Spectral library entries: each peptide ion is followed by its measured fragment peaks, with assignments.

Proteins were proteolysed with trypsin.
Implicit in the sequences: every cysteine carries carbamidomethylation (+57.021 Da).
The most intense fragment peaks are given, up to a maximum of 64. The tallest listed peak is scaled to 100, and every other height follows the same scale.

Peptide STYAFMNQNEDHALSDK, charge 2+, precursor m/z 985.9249
(1970.848, 100) p
(1952.826, 8)
(1548.667, 7) y13
(977.919, 5)
(570.252, 4) b5
(1782.775, 4) y15
(334.139, 3) b3-H2O
(462.252, 3) y4
(1619.694, 3) y14
(1970.768, 2)
(349.167, 2) y3
(423.183, 2) b4
(701.303, 2) b6
(1970.951, 1)
(670.353, 1) y6
(542.258, 1) a5
(465.201, 1)
(353.146, 1)
(552.242, 1) b5-H2O
Match probability: 99%

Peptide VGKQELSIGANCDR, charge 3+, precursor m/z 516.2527
(692.272, 100) y6
(742.402, 22) b7
(564.212, 19) y4
(805.357, 15) y7
(724.390, 14) b7-H2O
(635.250, 12) y5
(450.168, 12) y3
(314.193, 10)
(542.287, 10) b5
(655.374, 10) b6
(892.384, 9) y8
(724.853, 7)
(456.756, 7) b9 2+
(638.355, 6)
(626.321, 5)
(547.188, 5) y4-NH3
(627.372, 5) a6
(279.149, 5)
(575.185, 4)
(667.827, 4)
(584.244, 4)
(598.440, 4)
(353.171, 4)
(305.685, 4)
(573.812, 4)
(319.668, 4)
(463.844, 4)
(694.295, 4)
(337.632, 4) y6-H2O 2+
(695.834, 4) y12 2+
(231.107, 4)
(458.217, 4) internal QELS
(696.386, 4)
(625.318, 4)
(618.227, 3) y5-NH3
(371.705, 3) b7 2+
(405.242, 3)
(414.749, 3)
(715.829, 3) y13-NH3 2+
(266.090, 3)
(512.256, 3)
(586.292, 3)
(362.696, 3) b7-H2O 2+
(414.245, 3)
(481.891, 3)
(525.261, 3) b5-NH3
(578.267, 3)
(724.416, 3)
(334.013, 3)
(383.204, 3)
(428.264, 3)
(346.639, 3) y6 2+
(726.400, 3)
(709.448, 3)
(806.323, 3)
(447.226, 3)
(513.128, 3)
(569.302, 3)
(586.318, 3)
(597.336, 3)
(267.100, 3)
(296.196, 3)
(396.726, 3)
(524.273, 3) b5-H2O
Match probability: 99%

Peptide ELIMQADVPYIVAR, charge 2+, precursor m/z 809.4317
(718.421, 100) y6
(1617.859, 44) p
(1131.614, 41) y10
(1003.554, 32) y9
(932.515, 27) y8
(356.212, 25) b3
(817.485, 20) y7
(243.128, 20) b2
(1245.619, 19) y11-NH3
(900.439, 15) b8
(686.350, 14) b6
(586.314, 13)
(338.202, 13)
(1599.837, 13)
(446.168, 11) internal MQAD
(408.154, 11)
(801.378, 11) b7
(616.318, 11)
(688.362, 10) y12 2+
(615.320, 9) b5
(631.823, 8) y11 2+
(668.336, 7) b6-H2O
(487.244, 7)
(701.370, 6)
(345.221, 6) y3
(587.268, 6)
(502.230, 6)
(866.968, 6)
(545.260, 5)
(261.085, 5)
(328.215, 5) a3
(700.342, 5)
(558.307, 5)
(615.300, 5)
(474.196, 5)
(658.314, 5)
(545.232, 4)
(358.203, 4)
(559.249, 4)
(358.217, 4)
(981.514, 4)
(566.827, 4)
(215.132, 4)
(372.121, 4)
(882.437, 4) b8-H2O
(734.865, 4)
(546.342, 4)
(1262.665, 4) y11
(642.327, 4)
(787.357, 4)
(923.015, 4)
(338.212, 4) b3-H2O
(686.366, 4)
(442.222, 4)
(672.332, 3)
(732.396, 3)
(459.310, 3)
(1004.579, 3)
(394.248, 3)
(641.343, 3)
(827.490, 3)
(360.152, 3)
(557.301, 3) y10-H2O 2+
(761.726, 3)
Match probability: 99%

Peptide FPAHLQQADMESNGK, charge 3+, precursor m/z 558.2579
(1672.656, 100)
(1525.692, 100) y14
(1672.763, 70) p
(1508.674, 46) b14-H2O
(1655.736, 44)
(780.315, 42) y7
(665.291, 37) y6
(1008.482, 31) b9
(534.245, 31) y5
(1507.675, 30) y14-H2O
(822.416, 26) b7
(694.364, 22) b6
(851.355, 20) y8
(1507.659, 19)
(1526.603, 19)
(405.204, 18) y4
(674.346, 16)
(1525.555, 15)
(1340.574, 13) y12-NH3
(794.417, 13)
(1008.464, 13)
(754.338, 12) y14-H2O 2+
(516.233, 10) y5-H2O
(453.216, 10) b4
(875.423, 10)
(805.387, 9) b7-NH3
(547.290, 9) internal PAHLQ
(651.246, 9)
(650.743, 9)
(979.405, 9) y9
(1428.640, 8) y13
(708.269, 8)
(546.576, 8)
(861.410, 8)
(552.249, 7) p-H2O 3+
(566.298, 7) b5
(566.614, 7)
(745.835, 6)
(667.292, 6)
(694.395, 5)
(712.384, 5)
(324.627, 5) y6-NH3 2+
(356.195, 5)
(496.734, 5)
(447.727, 5)
(586.768, 5)
(714.846, 5)
(306.148, 5)
(546.220, 5)
(523.544, 4)
(679.307, 4) y12 2+
(510.213, 4)
(538.303, 4)
(481.194, 4) y9-H2O 2+
(309.145, 4)
(373.709, 4)
(644.215, 4)
(425.221, 4)
(647.272, 4) y6-H2O
(790.299, 4)
(473.228, 4)
(549.296, 4)
(706.815, 4)
(343.104, 4)
Match probability: 99%

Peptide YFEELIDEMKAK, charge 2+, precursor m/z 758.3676
(1515.732, 100) p
(283.139, 23) a2
(721.349, 21) y6
(834.434, 17) y7
(1205.595, 14)
(440.175, 12) b3
(682.302, 11) b5
(569.216, 10) b4
(947.521, 9) y8
(1353.670, 9)
(311.134, 9) b2
(606.323, 8) y5
(1076.572, 7) y9
(676.841, 7) y11 2+
(749.360, 6) p-H2O 2+
(277.113, 5) internal FE
(1205.606, 4) y10
(346.239, 4) y3
(654.305, 4) a5
(406.153, 4)
(477.279, 3) y4
(541.223, 3) a4
(594.297, 2) y10-H2O 2+
(519.241, 2) internal FEEL
(637.287, 2)
(688.327, 2)
(372.171, 2) internal EEL
(910.415, 2) b7
(1207.608, 2)
(358.156, 2) internal IDE
(801.412, 2)
(600.283, 2)
(703.324, 2)
(535.231, 2)
(648.318, 2)
(588.306, 1) y5-H2O
(218.147, 1) y2
(682.340, 1)
(816.433, 1) y7-H2O
(557.234, 1)
(467.238, 1)
(412.175, 1)
(1187.600, 1) y10-H2O
(388.144, 1)
(538.780, 1) y9 2+
(551.212, 1) b4-H2O
(354.167, 1)
(553.263, 1)
(492.245, 1)
(507.252, 1)
(486.202, 1)
Match probability: 99%